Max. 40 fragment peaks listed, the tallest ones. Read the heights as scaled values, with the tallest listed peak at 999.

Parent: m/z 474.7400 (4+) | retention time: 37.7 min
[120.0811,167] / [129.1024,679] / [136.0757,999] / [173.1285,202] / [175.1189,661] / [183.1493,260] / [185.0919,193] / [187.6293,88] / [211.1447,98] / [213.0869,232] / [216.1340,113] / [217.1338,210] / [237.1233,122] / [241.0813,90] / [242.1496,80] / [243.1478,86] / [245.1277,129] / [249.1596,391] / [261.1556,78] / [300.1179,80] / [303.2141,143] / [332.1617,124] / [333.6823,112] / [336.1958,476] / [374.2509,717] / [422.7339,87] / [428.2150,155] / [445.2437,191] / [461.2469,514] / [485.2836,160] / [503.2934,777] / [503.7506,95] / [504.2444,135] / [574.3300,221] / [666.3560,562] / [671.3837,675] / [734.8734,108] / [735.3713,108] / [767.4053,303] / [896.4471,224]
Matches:
1. PDSKPFSLQETYEAKR, probable, 90%
Modifications: none
Precursor mass error: -6.1 ppm
Share of listed intensity explained: 64%
Backbone bonds with an ion: 10 of 15
Observed mass: 1894.931 Da
Peak labels: 175.1189 [y1+], 303.2141 [y2+], 374.2509 [y3+], 187.6293 [y3++], 503.2934 [y4+], 666.3560 [y5+], 333.6823 [y5++], 767.4053 [y6+], 896.4471 [y7+], 734.8734 [y12++], 213.0869 [b2+], 300.1179 [b3+], 428.2150 [b4+], 485.2836 [y4-H2O+], 243.1478 [y4-H2O++], 503.7506 [y8-H2O++], 504.2444 [y8-NH3++], 185.0919 [a2+], 216.1340 [internal SK], 217.1338 [internal PF-CO], 242.1496 [internal LQ], 245.1277 [internal PF], 332.1617 [internal PFS], 445.2437 [internal PFSL], 120.0811 [imm(F)], 136.0757 [imm(Y)], 735.3713 [y12++ 13C]

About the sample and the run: The sample under study is from Homo sapiens. Tandem mass spectra were obtained by HCD.